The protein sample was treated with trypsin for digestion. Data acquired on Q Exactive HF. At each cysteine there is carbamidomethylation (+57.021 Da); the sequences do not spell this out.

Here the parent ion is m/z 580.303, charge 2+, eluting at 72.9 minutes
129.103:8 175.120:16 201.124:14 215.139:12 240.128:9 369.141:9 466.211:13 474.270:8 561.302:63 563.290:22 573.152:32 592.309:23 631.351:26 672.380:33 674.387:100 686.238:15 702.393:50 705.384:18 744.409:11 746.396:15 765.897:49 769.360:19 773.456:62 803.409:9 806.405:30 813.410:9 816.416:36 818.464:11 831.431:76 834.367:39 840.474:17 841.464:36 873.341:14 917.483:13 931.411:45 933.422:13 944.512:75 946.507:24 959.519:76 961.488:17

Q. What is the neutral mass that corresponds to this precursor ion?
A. 1158.591 Da; that is (m/z − 1.00728) times 2.

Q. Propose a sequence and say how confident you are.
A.
1. EAGEVLSAIDR | 99%

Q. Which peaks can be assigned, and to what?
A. y1 at 175.120, b4-H2O at 369.141, y4 at 474.270, y5 at 561.302, y6 at 674.387, y7 at 773.456, y9 at 959.519

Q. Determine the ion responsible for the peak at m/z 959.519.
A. The ion y9 accounts for m/z 959.519: the last 9 residues (GEVLSAIDR), charge 1+.

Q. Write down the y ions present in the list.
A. y1, y4, y5, y6, y7 and y9.

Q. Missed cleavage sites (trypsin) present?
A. Zero.

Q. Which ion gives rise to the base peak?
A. Identity of m/z 674.387: y6 - the last 6 residues (LSAIDR), charge 1+.